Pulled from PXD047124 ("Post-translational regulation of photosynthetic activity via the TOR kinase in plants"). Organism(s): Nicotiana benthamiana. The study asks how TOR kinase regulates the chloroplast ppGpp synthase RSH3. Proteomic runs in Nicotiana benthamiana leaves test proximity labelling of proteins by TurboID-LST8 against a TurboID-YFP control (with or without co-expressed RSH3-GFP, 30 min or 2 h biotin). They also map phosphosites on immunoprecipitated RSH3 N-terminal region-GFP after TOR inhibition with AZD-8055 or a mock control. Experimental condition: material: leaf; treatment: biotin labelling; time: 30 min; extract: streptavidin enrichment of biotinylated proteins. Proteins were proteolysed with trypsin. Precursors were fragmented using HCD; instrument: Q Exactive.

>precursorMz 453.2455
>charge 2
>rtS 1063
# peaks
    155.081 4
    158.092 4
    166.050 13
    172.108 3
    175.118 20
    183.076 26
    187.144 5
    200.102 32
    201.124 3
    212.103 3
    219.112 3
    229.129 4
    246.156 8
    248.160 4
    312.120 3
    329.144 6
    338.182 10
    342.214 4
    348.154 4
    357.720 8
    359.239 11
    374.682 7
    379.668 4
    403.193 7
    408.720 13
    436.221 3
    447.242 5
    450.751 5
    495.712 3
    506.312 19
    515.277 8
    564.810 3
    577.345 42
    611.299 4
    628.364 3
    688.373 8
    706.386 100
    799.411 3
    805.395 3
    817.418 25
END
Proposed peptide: AQEAFLAR
Posterior probability: 0.99
Also possible: -
Error: -0.2 ppm
Explained intensity: 76%
Backbone bonds with an ion: 6 of 7
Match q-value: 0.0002
Precursor neutral mass: 904.476 Da
Residues the ladder does not order: A1-Q2
Annotation: y1-NH3 = 158.092; a2 = 172.108; y1 = 175.118; b2-NH3 = 183.076; b2 = 200.102; int(AF) = 219.112; y2-NH3 = 229.129; y2 = 246.156; b3-NH3 = 312.120; b3 = 329.144; y3-NH3 = 342.214; int(EAF) = 348.154; y3 = 359.239; y7-H2O 2+ = 408.720; y4 = 506.312; y5 = 577.345; y6-H2O = 688.373; y6 = 706.386; y7-NH3 = 817.418